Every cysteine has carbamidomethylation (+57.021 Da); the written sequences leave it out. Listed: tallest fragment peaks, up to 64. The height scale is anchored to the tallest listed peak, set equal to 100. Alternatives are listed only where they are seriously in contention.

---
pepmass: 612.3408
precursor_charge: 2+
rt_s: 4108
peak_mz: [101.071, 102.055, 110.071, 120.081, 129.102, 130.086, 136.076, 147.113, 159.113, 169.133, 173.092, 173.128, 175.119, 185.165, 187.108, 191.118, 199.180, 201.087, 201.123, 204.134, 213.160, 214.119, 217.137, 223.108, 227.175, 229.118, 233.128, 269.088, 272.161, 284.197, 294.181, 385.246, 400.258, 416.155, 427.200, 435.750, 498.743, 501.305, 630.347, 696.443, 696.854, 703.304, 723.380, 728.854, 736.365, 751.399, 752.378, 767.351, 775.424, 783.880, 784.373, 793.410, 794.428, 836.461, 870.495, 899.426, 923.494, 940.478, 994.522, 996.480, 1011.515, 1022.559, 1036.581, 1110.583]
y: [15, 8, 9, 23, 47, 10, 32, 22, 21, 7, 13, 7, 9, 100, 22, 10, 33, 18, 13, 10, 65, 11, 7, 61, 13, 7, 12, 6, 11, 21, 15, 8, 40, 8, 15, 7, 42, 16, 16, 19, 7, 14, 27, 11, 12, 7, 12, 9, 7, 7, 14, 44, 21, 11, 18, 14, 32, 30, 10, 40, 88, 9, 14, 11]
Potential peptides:
1. IVAFYETPVGK, probability 0.90
PTMs: none | Monoisotopic mass: 1222.6598 Da | Mass error: +5.9 ppm | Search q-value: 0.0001 | Neutral mass: 1222.667 Da
Peaks accounted for: 185.165: a2+, 1011.515: y9+, 213.160: b2+, 129.102: y1-H2O+, 793.410: y7+, 400.258: y4+, 136.076: Y immonium, 940.478: y8+, 120.081: F immonium, 147.113: y1+, 187.108: y2-NH3+, 284.197: b3+, 501.305: y5+, 630.347: y6+, 1110.583: y10+, 130.086: y1-NH3+, 204.134: y2+, 102.055: E immonium

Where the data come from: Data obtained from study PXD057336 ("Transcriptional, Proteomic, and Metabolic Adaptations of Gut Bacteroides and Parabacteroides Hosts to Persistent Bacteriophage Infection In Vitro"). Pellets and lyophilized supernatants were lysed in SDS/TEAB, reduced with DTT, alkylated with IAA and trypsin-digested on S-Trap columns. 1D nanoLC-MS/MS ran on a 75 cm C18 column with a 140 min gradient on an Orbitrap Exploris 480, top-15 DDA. Enzyme: trypsin. Spectra were acquired by HCD fragmentation; the instrument was Orbitrap Exploris 480.